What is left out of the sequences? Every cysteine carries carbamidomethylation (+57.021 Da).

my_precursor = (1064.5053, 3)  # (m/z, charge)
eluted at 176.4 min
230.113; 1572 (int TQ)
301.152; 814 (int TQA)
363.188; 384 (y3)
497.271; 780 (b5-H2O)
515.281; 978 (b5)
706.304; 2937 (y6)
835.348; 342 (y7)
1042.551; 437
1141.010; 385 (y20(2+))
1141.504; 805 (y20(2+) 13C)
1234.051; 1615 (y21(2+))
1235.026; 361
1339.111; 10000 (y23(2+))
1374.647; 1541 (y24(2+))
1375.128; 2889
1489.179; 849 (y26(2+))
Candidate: TITQAPIWCSSDLRDGNQSLIEPMDSEK (good)
Modified residues: only the fixed ones | Elemental formula: C134H215N37O49S2 | Bond coverage: 8 of 27 | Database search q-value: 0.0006 | Observed mass: 3190.494 Da

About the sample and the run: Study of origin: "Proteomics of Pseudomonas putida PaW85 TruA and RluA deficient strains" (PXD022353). Sample source (organism): Pseudomonas putida KT2440. The sample: strain: PaW85 (KT2440 isogenic); material: whole cells; genotype: truA deletion; medium: M9 glucose + casamino acids; time: mid-log phase. Peptides were generated by digestion with trypsin. Measured on LTQ Orbitrap XL.